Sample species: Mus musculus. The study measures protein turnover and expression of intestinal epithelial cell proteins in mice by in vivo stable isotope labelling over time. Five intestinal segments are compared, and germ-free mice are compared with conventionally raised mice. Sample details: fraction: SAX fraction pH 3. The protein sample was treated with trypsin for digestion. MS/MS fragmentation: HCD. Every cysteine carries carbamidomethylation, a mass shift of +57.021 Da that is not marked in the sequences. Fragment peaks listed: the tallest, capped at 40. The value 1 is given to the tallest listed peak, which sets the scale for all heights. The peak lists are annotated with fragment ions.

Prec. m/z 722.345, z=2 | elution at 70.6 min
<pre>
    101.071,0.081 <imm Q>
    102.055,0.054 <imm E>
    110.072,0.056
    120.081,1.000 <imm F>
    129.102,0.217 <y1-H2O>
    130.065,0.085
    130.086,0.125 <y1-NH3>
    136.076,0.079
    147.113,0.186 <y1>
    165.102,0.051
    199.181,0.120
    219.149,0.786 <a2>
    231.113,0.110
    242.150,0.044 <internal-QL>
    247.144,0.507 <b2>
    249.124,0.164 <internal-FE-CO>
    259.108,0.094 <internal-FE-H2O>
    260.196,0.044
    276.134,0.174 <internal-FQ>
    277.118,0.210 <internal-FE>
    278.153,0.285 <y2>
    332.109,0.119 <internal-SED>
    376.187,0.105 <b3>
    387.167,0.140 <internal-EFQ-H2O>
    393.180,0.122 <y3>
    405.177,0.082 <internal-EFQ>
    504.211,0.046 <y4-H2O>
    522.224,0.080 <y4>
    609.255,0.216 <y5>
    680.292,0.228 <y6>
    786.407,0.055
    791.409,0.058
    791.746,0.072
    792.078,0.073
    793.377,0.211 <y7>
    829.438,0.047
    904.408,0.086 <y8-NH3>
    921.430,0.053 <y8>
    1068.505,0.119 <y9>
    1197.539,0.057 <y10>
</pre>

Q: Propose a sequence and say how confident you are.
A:
- VFEFQLASEDMK, 0.99

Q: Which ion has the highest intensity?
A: m/z 120.081: imm F, the immonium ion of phenylalanine.

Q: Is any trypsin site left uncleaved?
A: No missed cleavages.